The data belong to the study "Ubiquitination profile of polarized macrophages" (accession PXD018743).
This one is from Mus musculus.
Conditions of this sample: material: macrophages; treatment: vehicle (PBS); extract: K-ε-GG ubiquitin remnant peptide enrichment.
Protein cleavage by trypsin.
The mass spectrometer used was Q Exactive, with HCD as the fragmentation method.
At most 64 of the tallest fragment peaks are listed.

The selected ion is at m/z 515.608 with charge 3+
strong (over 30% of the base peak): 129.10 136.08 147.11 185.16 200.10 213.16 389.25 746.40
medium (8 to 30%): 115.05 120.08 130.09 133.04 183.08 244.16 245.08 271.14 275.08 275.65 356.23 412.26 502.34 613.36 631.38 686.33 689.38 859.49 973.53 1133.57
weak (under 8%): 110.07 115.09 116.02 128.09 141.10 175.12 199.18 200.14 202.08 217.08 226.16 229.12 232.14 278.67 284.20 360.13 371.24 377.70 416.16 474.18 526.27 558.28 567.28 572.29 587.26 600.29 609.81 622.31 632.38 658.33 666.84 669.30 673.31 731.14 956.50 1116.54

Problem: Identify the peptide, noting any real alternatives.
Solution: VLAQC[+57.0215]NIDELK[+114.0429]K
Probability: 99%

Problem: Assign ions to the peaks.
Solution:
y1: 147.11
y2: 389.25
y3: 502.34
y4: 631.38
y5: 746.40
y6: 859.49
y7: 973.53
y8: 1133.57
y8(2+): 567.28
y10(2+): 666.84
b2: 213.16
b3: 284.20
b4: 412.26
b5: 572.29
b6: 686.33
y1-H2O: 129.10
y1-NH3: 130.09
y2-H2O: 371.24
y4-H2O: 613.36
y7-NH3: 956.50
y8-NH3: 1116.54
y8-H2O(2+): 558.28
y9-H2O(2+): 622.31
y10-NH3(2+): 658.33
b6-NH3: 669.30
a2: 185.16
int AQ: 200.10
int DE-CO: 217.08
int ID: 229.12
int DE: 245.08
int C[+57.0215]N: 275.08
int LK[+114.0429]: 356.23
int AQC[+57.0215]N: 474.18
imm. C(cam): 133.04

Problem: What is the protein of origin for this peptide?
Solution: Kinase D-interacting substrate of 220 kDa (Kidins220, E9Q9B7), residues 1269 to 1280; number of other genes with the same peptide: 1.

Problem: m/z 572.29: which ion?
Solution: m/z 572.29 is labelled b5, which refers to the first 5 residues (VLAQC), charge 1+.

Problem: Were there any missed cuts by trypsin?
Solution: None were missed.